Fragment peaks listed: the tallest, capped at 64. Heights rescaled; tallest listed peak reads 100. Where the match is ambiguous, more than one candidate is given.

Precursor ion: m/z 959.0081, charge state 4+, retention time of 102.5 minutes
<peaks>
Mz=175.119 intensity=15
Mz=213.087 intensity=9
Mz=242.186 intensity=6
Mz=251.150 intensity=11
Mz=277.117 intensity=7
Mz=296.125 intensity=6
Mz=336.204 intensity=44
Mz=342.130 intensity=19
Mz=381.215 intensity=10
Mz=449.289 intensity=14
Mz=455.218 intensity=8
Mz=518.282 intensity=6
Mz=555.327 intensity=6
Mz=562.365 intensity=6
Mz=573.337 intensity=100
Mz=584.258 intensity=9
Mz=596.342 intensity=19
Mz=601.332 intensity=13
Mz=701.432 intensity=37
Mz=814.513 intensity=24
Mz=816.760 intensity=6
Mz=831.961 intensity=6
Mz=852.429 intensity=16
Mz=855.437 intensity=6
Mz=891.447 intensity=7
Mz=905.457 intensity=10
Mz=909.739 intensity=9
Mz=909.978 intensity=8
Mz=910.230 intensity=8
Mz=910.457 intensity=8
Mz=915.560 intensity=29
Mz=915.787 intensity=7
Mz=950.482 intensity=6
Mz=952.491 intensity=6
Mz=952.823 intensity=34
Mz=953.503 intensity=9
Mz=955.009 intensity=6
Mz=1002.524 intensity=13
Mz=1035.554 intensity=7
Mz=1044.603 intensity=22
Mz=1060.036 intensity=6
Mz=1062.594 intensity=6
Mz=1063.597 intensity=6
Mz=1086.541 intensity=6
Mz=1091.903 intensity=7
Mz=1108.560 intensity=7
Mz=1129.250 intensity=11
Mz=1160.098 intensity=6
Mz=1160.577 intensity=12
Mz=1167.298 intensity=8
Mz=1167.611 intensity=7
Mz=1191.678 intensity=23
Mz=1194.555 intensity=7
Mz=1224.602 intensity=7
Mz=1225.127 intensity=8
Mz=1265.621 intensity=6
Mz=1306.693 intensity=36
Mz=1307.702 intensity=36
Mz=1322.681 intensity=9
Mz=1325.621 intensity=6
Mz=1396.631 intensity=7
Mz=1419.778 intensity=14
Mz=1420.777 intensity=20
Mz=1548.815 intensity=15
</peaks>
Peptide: VVHIIQAREPSLRDSN[Deamidated]PEEIEIDFETLKPSTLR
Reliability: moderate, 70%
Next best: VVHIIQ[Deamidated]AREPSLRDSNPEEIEIDFETLKPSTLR (very weak, 20%)
Species: Homo sapiens
Observed mass: 3832.003 Da
Assignments under the best match:
* 175.119 = y1
* 573.337 = y5
* 701.432 = y6
* 814.513 = y7
* 915.560 = y8
* 1044.603 = y9
* 1191.678 = y10
* 596.342 = y10^2+
* 1306.693 = y11
* 1419.778 = y12
* 1548.815 = y13
* 336.204 = b3
* 449.289 = b4
* 562.365 = b5
* 1086.541 = b19^2+
* 555.327 = y5-H2O
* 213.087 = int N[Deamidated]P
* 242.186 = int LK
* 251.150 = int HI
* 277.117 = int FE
* 342.130 = int N[Deamidated]PE
* 1307.702 = y11 isotope
* 1420.777 = y12 isotope

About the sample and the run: Origin (species): Homo sapiens. Sample conditions: strain: HEK293T; material: Myc-BRD4 immunoprecipitate gel band; genotype: overexpression of Myc-BRD4. Digestion of the proteins employed trypsin. Instrument: Orbitrap Fusion Lumos (fragmentation by HCD).